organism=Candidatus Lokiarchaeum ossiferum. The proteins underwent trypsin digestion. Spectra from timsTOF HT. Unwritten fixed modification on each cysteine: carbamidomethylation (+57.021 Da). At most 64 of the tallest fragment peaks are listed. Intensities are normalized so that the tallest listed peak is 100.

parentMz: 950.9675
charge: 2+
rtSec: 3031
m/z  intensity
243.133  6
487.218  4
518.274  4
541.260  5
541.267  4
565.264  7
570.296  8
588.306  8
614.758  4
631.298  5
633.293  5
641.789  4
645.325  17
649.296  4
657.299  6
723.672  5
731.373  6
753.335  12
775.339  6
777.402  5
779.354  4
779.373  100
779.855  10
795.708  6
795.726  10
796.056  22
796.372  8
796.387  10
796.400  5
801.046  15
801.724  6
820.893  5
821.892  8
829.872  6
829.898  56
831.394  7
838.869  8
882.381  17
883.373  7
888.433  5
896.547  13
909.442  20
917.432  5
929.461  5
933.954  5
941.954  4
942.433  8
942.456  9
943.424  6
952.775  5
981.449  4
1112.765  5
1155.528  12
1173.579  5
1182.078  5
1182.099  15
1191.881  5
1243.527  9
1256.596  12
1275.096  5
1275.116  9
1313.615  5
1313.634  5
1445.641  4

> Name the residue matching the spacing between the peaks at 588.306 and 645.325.
The distance between the peaks is 57.019, which fits the residue mass of glycine (G), 57.021.

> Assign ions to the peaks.
518.274 -> y5; 633.293 -> y6; 909.442 -> y8; 1256.596 -> y11; 1313.615 -> y12; 657.299 -> y12 2+; 779.373 -> y14 2+; 829.898 -> y15 2+; 243.133 -> b2; 588.306 -> b5; 645.325 -> b6; 1155.528 -> b10; 820.893 -> y15-H2O 2+; 570.296 -> b5-H2O; 941.954 -> precursor-H2O 2+; 942.433 -> precursor-NH3 2+; 649.296 -> int. PFGPSY; 942.456 -> precursor-H2O 2+ isotope

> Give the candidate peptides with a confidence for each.
IETPFGPSYYLDGTNAR, probability 0.99